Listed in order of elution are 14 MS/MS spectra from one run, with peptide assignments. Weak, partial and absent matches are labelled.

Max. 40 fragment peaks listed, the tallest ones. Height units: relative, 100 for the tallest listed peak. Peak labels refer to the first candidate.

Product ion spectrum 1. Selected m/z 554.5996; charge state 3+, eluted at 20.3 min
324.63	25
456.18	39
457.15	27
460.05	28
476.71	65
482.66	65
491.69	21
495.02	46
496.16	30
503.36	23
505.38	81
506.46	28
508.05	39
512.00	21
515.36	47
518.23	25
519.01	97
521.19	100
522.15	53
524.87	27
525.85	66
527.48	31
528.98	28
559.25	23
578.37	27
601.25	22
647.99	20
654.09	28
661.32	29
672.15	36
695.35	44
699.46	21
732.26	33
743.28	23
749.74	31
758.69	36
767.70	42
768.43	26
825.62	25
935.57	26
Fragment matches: y8²⁺ at 476.71 | y4-NH3 at 503.36 | y14³⁺ at 512.00 | y13²⁺ at 732.26 | b14²⁺ at 758.69 | y14²⁺ at 767.70
Peptide: KAGPNELDDSDHHVK
Assignment confidence: 90%
Other contenders: none
Precursor error: -2.1 ppm
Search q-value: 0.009

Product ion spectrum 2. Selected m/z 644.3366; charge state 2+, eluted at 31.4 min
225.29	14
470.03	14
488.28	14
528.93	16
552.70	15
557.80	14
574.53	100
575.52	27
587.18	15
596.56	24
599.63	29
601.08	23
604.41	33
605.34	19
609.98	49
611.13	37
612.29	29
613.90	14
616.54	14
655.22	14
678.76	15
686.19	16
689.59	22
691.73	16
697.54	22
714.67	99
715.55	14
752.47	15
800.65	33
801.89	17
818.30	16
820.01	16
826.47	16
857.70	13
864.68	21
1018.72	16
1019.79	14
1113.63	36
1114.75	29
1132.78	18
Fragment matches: y6 at 574.53 | y6+i at 575.52 | b5 at 599.63 | y7 at 689.59 | b6-NH3 at 697.54 | b6 at 714.67 | b6+i at 715.55 | y10 at 1018.72 | b11 at 1113.63 | b11+i at 1114.75
Peptide: RITVEDAAAADR
Assignment confidence: 90%
Other contenders: none
Precursor error: +0.6 ppm
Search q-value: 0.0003

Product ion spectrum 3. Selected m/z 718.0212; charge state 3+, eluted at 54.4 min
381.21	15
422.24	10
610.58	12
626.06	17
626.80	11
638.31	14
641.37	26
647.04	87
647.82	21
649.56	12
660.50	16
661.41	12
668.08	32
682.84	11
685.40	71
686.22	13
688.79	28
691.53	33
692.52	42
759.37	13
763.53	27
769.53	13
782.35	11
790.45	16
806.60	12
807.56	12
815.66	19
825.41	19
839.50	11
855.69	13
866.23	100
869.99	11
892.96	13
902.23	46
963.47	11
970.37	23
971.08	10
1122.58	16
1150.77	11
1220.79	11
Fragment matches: b4 at 422.24 | y17³⁺ at 647.04 | y18³⁺ at 685.40 | y12²⁺ at 692.52 | b7 at 769.53 | y14-H2O²⁺ at 806.60 | y14²⁺ at 815.66 | y15²⁺ at 866.23 | y17²⁺ at 970.37
Peptide: VNHATFVPETDAYRGM[Oxidation]ISK
Assignment confidence: 90%
Other contenders: none
Precursor error: -0.1 ppm
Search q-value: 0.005

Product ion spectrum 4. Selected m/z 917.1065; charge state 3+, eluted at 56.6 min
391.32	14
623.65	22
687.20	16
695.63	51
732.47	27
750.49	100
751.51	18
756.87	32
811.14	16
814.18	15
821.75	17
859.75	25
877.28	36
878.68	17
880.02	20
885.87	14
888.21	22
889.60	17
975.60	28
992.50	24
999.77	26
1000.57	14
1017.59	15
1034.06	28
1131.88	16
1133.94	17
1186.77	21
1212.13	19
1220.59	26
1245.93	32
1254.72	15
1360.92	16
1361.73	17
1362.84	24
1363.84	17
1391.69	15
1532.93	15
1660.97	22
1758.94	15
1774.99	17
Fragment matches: b11²⁺ at 623.65 | y13²⁺ at 695.63 | y7-H2O at 732.47 | y7 at 750.49 | y7+i at 751.51 | y8 at 878.68 | b16²⁺ at 888.21 | y9 at 975.60 | b9-H2O at 999.77 | b9 at 1017.59 | y20²⁺ at 1133.94 | b23²⁺ at 1220.59 | b11 at 1245.93 | b12 at 1360.92 | b12+i at 1361.73 | b15 at 1660.97 | b16 at 1774.99
Peptide: PISADRFETIDDGNENPKPGTNAYK
Assignment confidence: 90%
Other contenders: none
Precursor error: -0.5 ppm
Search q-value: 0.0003

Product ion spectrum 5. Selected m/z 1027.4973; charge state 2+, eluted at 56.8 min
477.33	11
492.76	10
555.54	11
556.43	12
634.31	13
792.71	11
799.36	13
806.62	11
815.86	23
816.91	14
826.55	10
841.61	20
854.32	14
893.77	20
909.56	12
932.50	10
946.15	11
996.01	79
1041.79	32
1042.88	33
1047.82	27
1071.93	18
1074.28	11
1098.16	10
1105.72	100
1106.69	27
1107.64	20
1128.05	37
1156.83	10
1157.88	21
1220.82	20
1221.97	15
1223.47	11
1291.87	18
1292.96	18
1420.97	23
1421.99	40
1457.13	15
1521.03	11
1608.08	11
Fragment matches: b6 at 634.31 | y7 at 792.71 | a8 at 806.62 | y8 at 893.77 | b9-NH3 at 932.50 | y10 at 1105.72 | y10+i at 1106.69 | y11 at 1220.82 | y11+i at 1221.97 | y12 at 1291.87 | y12+i at 1292.96 | y13 at 1420.97
Peptide: GINYSVEADPDTTAKGM[Oxidation]LR
Assignment confidence: 90%
Other contenders: none
Precursor error: +0.7 ppm
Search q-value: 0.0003

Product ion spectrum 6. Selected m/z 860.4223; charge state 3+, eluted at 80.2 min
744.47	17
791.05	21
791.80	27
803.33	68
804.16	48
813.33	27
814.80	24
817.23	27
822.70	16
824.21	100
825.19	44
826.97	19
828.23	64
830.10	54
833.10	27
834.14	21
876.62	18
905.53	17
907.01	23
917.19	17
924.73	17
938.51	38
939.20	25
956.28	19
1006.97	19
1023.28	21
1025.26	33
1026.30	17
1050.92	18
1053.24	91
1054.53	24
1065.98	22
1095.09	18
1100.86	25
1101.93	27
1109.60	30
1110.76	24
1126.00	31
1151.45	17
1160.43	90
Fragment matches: b8 at 791.80 | y15²⁺ at 824.21 | y18²⁺ at 938.51 | y21²⁺ at 1053.24 | y10 at 1101.93 | y23²⁺ at 1160.43
Peptide: M[Oxidation]ITLGTASAAPGEM[Oxidation]DVGRLEVGESR
Assignment confidence: 90%
Other contenders: none
Precursor error: +3.2 ppm
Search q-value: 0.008

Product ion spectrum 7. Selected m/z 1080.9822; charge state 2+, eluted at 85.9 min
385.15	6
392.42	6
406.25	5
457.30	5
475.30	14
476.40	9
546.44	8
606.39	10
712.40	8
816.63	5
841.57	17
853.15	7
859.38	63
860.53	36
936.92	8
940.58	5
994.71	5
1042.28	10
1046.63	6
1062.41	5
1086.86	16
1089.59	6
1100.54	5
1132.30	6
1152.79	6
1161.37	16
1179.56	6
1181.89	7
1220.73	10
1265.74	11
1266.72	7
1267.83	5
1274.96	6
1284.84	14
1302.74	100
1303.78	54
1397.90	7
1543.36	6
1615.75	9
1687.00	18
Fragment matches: y4-H2O at 457.30 | y4 at 475.30 | y5 at 546.44 | y8-H2O at 841.57 | y8 at 859.38 | y8+i at 860.53 | y9-H2O at 940.58 | b10 at 1089.59 | b13-H2O at 1284.84 | b13 at 1302.74 | b13+i at 1303.78 | b16 at 1615.75 | b17 at 1687.00
Peptide: AKLFDDDGNLGGVPTDAPDDE
Assignment confidence: 60%
Other contenders: something unlisted (confidence 40%)

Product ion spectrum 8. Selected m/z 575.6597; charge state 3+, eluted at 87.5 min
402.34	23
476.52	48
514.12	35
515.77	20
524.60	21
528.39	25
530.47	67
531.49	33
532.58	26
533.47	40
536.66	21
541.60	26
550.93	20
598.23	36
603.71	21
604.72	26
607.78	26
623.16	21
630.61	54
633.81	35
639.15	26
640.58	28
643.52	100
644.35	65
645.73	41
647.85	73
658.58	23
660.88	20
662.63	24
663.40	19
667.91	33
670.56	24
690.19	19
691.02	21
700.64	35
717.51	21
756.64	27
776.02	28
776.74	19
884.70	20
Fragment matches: y3 at 402.34 | y4 at 530.47 | y5 at 643.52 | b11²⁺ at 662.63 | y6 at 756.64 | b13²⁺ at 776.02 | y7 at 884.70
Peptide: QVKEEVQQLLQQVR
Assignment confidence: 90%
Other contenders: none
Precursor error: -0.5 ppm
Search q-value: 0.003

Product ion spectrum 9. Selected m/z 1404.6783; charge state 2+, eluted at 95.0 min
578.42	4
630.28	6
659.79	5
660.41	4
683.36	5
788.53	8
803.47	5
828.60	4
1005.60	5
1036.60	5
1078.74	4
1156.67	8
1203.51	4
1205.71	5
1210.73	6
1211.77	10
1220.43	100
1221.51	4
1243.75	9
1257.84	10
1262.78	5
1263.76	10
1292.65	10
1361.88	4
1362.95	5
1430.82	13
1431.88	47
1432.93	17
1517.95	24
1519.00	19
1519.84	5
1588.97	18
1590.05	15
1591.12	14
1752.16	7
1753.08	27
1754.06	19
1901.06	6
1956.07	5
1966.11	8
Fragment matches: b6-H2O at 578.42 | y6 at 660.41 | y8 at 788.53 | y13 at 1205.71 | y26-H2O²⁺ at 1210.73 | y14 at 1262.78 | a13 at 1263.76 | b14-NH3 at 1361.88 | y16 at 1430.82 | y17 at 1517.95 | y17+i at 1519.00 | y18 at 1588.97 | y18+i at 1590.05 | y19 at 1752.16 | y21 at 1956.07
Peptide: VGDVPQIGSGFYASPAGGASTTGAGEDIAR
Assignment confidence: 90%
Other contenders: none
Precursor error: +2.1 ppm
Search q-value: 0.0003

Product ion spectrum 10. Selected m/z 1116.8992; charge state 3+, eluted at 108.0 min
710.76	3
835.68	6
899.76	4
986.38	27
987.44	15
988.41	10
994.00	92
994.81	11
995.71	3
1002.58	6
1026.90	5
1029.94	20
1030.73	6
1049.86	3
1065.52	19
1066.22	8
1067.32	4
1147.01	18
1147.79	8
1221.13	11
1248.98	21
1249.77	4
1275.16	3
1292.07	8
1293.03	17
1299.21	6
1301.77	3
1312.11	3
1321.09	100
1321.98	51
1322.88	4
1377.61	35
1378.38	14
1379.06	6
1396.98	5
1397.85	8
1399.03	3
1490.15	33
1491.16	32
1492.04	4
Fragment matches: y23³⁺ at 710.76 | b9-H2O at 835.68 | y8 at 899.76 | y21²⁺ at 986.38 | y31³⁺ at 994.00 | y32³⁺ at 1026.90 | y22²⁺ at 1029.94 | y23²⁺ at 1065.52 | y24²⁺ at 1147.01 | y26²⁺ at 1248.98 | b13 at 1292.07 | y28²⁺ at 1321.09 | y29²⁺ at 1377.61 | b14 at 1379.06 | y31²⁺ at 1490.15
Peptide: VGDVPQIGSGFYASPAGGASTTGAGEDIARVTLAR
Assignment confidence: 90%
Other contenders: none
Precursor error: +0.4 ppm
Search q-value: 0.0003

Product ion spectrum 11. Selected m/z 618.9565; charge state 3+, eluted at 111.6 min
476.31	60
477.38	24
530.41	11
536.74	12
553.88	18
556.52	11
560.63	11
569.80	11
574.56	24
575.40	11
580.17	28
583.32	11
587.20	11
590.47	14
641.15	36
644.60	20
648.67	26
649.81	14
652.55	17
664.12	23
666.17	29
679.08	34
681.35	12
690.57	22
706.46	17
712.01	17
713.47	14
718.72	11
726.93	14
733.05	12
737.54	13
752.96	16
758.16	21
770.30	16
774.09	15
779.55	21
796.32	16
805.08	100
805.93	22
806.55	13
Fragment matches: y4 at 476.31 | y4+i at 477.38 | b12²⁺ at 690.57 | y7 at 779.55 | y14²⁺ at 805.08
Peptide: FVDLSHTFEDGMPGFR
Assignment confidence: 90%
Other contenders: none
Precursor error: +3.8 ppm
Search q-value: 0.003

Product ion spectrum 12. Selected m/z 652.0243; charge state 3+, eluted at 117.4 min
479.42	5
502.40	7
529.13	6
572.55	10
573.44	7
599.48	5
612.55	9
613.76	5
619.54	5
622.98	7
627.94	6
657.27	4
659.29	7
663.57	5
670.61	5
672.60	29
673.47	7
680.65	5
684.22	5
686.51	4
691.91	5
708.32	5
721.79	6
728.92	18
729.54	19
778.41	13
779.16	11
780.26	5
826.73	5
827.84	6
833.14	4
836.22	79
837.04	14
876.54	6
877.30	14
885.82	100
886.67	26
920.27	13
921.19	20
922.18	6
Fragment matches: y4 at 502.40 | y10²⁺ at 572.55 | y12²⁺ at 672.60 | y6 at 686.51 | y13²⁺ at 728.92 | y14²⁺ at 778.41 | y15²⁺ at 836.22 | y16²⁺ at 885.82 | b17²⁺ at 920.27 | y17²⁺ at 921.19
Peptide: IAVDVLAESVDRIATERP
Assignment confidence: 99%
Other contenders: none
Precursor error: -1.0 ppm
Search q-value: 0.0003

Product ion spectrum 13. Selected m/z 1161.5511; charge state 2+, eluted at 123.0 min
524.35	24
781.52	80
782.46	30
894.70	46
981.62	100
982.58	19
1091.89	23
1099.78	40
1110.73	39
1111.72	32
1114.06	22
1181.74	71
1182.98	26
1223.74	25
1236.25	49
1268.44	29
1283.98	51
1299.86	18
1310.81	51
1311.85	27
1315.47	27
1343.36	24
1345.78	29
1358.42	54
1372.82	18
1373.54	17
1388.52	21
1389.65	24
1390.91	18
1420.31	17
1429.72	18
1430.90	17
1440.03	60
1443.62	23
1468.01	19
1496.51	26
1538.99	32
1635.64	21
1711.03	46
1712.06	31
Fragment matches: y4 at 524.35 | y7 at 781.52 | y7+i at 782.46 | y8 at 894.70 | y9 at 981.62 | y9+i at 982.58 | y10 at 1110.73 | y10+i at 1111.72 | y11 at 1181.74 | y12 at 1310.81 | y12+i at 1311.85 | y13 at 1440.03 | y14 at 1538.99 | y16 at 1711.03 | y16+i at 1712.06
Peptide: LLGEAQGDVEEAESLGAEFMAR
Assignment confidence: 90%
Other contenders: none
Precursor error: +1.3 ppm
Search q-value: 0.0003

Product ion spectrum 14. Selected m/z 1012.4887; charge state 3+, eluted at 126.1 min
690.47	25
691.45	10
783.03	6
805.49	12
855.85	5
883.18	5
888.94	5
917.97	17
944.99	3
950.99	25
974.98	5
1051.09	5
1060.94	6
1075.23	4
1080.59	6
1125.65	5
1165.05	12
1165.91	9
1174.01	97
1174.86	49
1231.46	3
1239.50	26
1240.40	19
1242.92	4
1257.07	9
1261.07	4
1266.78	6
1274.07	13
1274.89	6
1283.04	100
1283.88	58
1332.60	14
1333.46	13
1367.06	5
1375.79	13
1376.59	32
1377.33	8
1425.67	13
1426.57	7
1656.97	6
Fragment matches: y6 or b7 at 690.47 | y20³⁺ at 783.03 | y7 at 805.49 | y15²⁺ at 883.18 | y18²⁺ at 1060.94 | y20²⁺ or b21²⁺ at 1174.01 | y21²⁺ at 1239.50 | y11 at 1266.78 | y22-H2O²⁺ or y22-NH3²⁺ at 1274.07 | y22²⁺ at 1283.04 | y23²⁺ at 1332.60 | y24²⁺ at 1375.79 | y25²⁺ at 1425.67
Peptide: SVVSVSMPEELLNRIDQFADDHGYTGR
Assignment confidence: 90%
Other contenders: none
Precursor error: -0.4 ppm
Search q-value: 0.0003

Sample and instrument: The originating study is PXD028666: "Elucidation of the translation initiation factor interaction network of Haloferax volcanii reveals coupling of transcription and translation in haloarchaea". Sample organism: Haloferax volcanii. Recorded for this sample: material: cytoplasmic extract, nickel affinity eluate; extract: His6-tag co-affinity isolation, tryptic digest. Enzymatic digestion was performed using trypsin. MS instrument: LTQ Orbitrap Velos | fragmentation: CID. The fragment scans are low resolution (about ±0.5 m/z).